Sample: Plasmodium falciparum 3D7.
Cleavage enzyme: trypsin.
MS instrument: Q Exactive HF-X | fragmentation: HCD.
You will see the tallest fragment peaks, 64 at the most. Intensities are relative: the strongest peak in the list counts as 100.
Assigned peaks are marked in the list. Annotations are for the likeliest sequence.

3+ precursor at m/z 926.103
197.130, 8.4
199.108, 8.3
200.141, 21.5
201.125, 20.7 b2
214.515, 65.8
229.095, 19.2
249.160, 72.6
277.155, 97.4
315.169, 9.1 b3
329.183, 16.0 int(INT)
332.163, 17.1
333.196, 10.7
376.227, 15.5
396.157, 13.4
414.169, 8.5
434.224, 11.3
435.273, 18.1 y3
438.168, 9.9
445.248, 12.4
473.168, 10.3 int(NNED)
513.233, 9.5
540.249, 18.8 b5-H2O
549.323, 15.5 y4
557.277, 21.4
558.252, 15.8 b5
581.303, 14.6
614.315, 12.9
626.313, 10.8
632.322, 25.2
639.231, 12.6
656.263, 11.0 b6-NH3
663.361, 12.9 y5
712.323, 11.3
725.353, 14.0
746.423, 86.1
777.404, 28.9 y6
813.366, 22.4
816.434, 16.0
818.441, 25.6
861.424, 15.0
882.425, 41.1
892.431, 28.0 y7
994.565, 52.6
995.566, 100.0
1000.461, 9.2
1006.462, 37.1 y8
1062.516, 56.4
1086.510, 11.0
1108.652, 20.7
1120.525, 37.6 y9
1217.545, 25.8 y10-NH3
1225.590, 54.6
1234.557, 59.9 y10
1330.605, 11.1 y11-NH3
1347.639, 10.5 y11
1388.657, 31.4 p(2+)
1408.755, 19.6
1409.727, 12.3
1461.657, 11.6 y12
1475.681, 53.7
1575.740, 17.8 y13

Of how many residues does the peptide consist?
24 residues in total.

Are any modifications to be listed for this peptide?
No.

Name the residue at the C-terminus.
Residue: arginine (R).

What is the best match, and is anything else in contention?
SINNEDSLINTNNLNNNDNNNFLR
Probability correct: 99%

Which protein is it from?
Uncharacterized protein (PF3D7_1308000, C0H5A5), residues 443 to 466.

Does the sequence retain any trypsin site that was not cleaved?
No missed cleavages.

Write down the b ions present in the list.
b2, b3 and b5.

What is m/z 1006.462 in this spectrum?
Peak m/z 1006.462 -> y8: the last 8 residues (NDNNNFLR), charge 1+.